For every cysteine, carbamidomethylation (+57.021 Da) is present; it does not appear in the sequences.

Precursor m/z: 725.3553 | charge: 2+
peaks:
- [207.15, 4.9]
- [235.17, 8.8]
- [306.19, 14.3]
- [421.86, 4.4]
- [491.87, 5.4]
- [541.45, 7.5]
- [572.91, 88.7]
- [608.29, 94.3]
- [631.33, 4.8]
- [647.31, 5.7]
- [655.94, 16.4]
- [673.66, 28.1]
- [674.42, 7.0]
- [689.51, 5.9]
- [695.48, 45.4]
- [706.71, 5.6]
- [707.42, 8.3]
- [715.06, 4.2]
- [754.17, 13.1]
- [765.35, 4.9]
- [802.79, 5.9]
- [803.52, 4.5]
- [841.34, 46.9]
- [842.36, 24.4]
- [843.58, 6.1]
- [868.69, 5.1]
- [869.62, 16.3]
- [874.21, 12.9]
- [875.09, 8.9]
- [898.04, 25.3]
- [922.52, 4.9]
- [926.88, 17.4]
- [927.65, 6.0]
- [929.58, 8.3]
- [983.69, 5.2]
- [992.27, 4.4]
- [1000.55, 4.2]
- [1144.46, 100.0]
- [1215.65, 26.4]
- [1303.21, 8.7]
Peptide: SFAPDEEITEALK
ID confidence: 0.90
Not ruled out: none found
Chemical formula: C64H100N14O24 | Calculated mass: 1448.7035 Da | Matched intensity: 48% | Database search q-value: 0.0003 | Protein match: leucine--tRNA ligase (Os09g0378300, A3BYB3) | Location: 973-985 | Organism: Oryza sativa | Observed mass: 1448.696 Da
Fragment annotation: a2 at 207.15 | b2 at 235.17 | b3 at 306.19 | y10(2+) at 572.91 | y11(2+) at 608.29 | b6 at 647.31 | y7 at 803.52 | y10 at 1144.46 | y11 at 1215.65

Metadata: The sample material stems from Oryza sativa. The peptides come from proteins digested with trypsin. Data acquired on LTQ Orbitrap. Fragment tolerance: 0.5 m/z.